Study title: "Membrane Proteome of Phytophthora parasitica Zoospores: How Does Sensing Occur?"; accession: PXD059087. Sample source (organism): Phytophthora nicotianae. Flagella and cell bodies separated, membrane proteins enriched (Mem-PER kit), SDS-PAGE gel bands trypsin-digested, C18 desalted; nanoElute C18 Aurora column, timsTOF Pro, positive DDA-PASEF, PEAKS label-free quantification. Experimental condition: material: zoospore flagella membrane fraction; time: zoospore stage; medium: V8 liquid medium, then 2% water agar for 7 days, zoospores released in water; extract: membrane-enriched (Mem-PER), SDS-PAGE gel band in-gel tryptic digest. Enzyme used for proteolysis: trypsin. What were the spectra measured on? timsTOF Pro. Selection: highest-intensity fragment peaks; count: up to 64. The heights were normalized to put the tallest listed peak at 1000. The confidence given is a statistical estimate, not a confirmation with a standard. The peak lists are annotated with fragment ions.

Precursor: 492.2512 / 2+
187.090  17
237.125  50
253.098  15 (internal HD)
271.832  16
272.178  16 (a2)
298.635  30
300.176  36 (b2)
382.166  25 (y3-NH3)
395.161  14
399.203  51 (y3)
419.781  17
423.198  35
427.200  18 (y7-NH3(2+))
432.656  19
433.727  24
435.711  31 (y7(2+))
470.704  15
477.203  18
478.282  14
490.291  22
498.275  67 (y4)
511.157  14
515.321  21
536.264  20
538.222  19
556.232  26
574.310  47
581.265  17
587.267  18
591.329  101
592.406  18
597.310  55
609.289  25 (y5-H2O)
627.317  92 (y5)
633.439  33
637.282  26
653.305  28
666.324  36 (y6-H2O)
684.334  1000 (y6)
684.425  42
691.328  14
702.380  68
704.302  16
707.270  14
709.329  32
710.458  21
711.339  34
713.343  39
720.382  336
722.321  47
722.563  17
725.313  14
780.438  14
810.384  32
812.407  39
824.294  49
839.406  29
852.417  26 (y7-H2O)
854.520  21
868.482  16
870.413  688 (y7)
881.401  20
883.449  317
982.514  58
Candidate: LWGEVHDK
Estimated probability: 0.99
Other possibilities: n/a
Modifications: none | Calculated monoisotopic mass: 982.4872 Da | Error: +0.6 ppm | Share of listed intensity explained: 51% | Bonds covered: 5 of 7